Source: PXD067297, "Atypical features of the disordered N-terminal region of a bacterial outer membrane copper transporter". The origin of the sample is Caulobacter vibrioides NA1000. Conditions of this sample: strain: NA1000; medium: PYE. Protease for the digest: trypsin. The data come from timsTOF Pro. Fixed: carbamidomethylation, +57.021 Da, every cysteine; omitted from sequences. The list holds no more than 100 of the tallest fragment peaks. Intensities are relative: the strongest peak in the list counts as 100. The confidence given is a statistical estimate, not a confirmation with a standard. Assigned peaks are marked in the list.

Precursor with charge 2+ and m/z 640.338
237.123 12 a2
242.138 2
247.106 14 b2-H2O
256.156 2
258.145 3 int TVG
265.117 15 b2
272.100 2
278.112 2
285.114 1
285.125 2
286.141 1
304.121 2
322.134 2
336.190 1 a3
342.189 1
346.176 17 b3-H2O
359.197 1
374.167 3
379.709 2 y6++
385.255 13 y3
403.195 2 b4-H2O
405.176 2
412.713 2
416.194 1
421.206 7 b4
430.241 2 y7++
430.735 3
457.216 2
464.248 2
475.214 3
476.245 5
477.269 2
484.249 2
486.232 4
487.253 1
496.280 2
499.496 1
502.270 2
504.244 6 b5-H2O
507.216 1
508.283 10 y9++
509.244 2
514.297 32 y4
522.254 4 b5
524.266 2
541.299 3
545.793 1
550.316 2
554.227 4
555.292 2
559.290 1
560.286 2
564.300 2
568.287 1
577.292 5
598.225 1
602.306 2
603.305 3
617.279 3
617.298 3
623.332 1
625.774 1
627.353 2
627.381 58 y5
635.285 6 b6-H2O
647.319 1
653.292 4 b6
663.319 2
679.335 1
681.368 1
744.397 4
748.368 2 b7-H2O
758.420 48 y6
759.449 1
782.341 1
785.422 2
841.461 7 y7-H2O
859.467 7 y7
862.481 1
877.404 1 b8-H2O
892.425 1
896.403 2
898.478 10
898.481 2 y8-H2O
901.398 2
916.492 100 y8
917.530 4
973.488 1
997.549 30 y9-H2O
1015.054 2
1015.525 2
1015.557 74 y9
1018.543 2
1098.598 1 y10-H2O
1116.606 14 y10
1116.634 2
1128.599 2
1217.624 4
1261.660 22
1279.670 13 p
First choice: YTVGTMIELPR
Match confidence: near certain, 99%
Close rivals: -
Chemical formula: C57H94N14O17S
Theoretical neutral mass: 1278.6642 Da
From protein: Pyruvate, phosphate dikinase (CCNA_01538, A0A0H3C7L8)
Location: 758-768
Cleavage: one end was not made by the enzyme